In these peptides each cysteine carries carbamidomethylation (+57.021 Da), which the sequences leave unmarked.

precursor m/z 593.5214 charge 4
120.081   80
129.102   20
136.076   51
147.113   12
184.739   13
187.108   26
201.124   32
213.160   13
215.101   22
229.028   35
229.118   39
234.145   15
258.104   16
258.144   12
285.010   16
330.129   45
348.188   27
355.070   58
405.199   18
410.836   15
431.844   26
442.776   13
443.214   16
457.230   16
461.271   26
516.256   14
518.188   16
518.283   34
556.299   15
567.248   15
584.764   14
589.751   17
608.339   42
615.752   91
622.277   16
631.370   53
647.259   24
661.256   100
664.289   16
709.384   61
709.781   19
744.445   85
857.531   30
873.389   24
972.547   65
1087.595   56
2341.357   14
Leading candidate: YSEHFSIHCCPPFTFLNSK
Confidence in the match: strong, 90%
Mods: only the fixed ones; Formula: C108H151N27O30S2; Calculated monoisotopic mass: 2370.0562 Da; Matched intensity: 31%; Bond coverage: 8 of 18; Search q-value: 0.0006; Precursor neutral mass: 2370.056 Da
Ions assigned: 120.08: F immonium | 129.10: y1-H2O | 136.08: Y immonium | 147.11: y1 | 234.15: y2 | 348.19: y3 | 461.27: y4 | 608.34: y5 | 661.26: b10++ | 709.38: y6 | 709.78: b11++
Likely co-fragmented peptide: VDDLLIIEEK (2+, m/z 593.83): 215.10: b2 | 330.13: b3 | 405.20: y3 | 443.21: b4 | 518.28: y4 | 556.30: b5 | 631.37: y5 | 744.45: y6 | 857.53: y7

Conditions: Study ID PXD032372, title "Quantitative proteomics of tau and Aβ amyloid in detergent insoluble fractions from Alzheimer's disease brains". The material is from Homo sapiens. Sample conditions: material: frontal cortex; clinical group: Alzheimer's disease. Enzyme: trypsin. Data were collected with HCD fragmentation on Orbitrap Eclipse.